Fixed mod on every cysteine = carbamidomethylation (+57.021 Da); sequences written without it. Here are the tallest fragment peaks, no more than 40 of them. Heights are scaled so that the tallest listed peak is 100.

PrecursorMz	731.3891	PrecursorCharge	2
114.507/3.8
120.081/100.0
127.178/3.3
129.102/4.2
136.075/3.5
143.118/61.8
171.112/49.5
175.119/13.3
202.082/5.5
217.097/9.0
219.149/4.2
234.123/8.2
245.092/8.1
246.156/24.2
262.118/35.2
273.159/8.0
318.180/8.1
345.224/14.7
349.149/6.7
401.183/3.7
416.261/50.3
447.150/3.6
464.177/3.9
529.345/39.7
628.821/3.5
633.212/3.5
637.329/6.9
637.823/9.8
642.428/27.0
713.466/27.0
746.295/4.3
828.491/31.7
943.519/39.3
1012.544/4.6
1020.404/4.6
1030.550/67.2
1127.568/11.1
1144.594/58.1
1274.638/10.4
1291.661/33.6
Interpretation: AVFNSDDALIAVAR, secure, 99%
Chemical formula: C64H104N18O21
Calculated mass: 1460.7623 Da
Mass error: +0.9 ppm
Intensity explained: 92%
Taxon: Marchantia polymorpha
Fragment ions:
114.507/3.8 <?>
120.081/100.0 <imm. F>
127.178/3.3 <?>
129.102/4.2 <?>
136.075/3.5 <?>
143.118/61.8 <a2>
171.112/49.5 <b2>
175.119/13.3 <y1>
202.082/5.5 <int. NS>
217.097/9.0 <?>
219.149/4.2 <?>
234.123/8.2 <int. FN-CO>
245.092/8.1 <?>
246.156/24.2 <y2>
262.118/35.2 <int. FN>
273.159/8.0 <?>
318.180/8.1 <b3>
345.224/14.7 <y3>
349.149/6.7 <int. FNS>
401.183/3.7 <?>
416.261/50.3 <y4>
447.150/3.6 <?>
464.177/3.9 <int. FNSD>
529.345/39.7 <y5>
628.821/3.5 <?>
633.212/3.5 <?>
637.329/6.9 <y12-H2O^2+>
637.823/9.8 <y12-NH3^2+>
642.428/27.0 <y6>
713.466/27.0 <y7>
746.295/4.3 <?>
828.491/31.7 <y8>
943.519/39.3 <y9>
1012.544/4.6 <y10-H2O>
1020.404/4.6 <?>
1030.550/67.2 <y10>
1127.568/11.1 <y11-NH3>
1144.594/58.1 <y11>
1274.638/10.4 <y12-NH3>
1291.661/33.6 <y12>

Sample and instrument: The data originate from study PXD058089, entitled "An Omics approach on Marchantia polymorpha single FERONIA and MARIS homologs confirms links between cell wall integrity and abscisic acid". The biological material was derived from Marchantia polymorpha. The sample: run type: fraction series; material: thallus with rhizoids; pooled conditions: Tak-1, Tak-2, Mpfer-1, Mpmri-1; extract: strong cation exchange fractionation; fraction: SCX fraction 7. Enzyme: trypsin. Acquisition: HCD on Q Exactive Plus.